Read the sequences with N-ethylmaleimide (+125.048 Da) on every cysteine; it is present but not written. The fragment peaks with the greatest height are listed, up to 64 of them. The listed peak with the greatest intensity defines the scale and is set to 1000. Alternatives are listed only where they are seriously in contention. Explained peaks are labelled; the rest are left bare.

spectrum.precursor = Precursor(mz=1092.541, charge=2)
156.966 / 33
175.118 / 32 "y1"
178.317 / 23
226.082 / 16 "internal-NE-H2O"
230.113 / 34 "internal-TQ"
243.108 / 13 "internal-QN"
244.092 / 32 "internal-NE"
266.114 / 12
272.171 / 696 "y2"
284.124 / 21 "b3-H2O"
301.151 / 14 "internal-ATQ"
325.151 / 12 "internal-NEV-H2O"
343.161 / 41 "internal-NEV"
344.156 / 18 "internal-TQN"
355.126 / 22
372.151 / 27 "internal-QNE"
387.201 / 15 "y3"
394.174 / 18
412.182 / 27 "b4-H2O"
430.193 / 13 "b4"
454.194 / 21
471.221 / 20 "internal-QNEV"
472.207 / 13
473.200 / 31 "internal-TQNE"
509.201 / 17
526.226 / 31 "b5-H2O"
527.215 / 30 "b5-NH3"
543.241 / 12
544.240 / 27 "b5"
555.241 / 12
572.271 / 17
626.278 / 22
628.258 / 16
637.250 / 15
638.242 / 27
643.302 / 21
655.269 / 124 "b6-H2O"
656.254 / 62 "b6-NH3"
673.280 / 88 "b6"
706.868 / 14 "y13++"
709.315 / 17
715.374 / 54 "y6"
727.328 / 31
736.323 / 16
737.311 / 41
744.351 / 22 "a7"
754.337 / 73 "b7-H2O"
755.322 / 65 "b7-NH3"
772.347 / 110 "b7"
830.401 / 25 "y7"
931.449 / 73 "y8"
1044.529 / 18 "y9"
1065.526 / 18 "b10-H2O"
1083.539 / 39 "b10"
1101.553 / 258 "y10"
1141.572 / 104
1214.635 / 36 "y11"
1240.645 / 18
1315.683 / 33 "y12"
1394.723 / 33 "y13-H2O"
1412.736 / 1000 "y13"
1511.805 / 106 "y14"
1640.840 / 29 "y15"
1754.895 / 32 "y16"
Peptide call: EATQNEVPTIGITDTNLDPR
Assignment confidence: 0.99
Modified residues: none | Molecular formula: C91H150N26O36 | Monoisotopic mass: 2183.0706 Da | Explained intensity: 87% | Cleavages seen: 14 of 19 | Precursor neutral mass: 2183.067 Da

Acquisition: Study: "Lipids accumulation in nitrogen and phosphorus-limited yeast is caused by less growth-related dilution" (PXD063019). The study's record names Yarrowia lipolytica and Rhodotorula toruloides. Proteolysis: trypsin. The fragments were produced by HCD.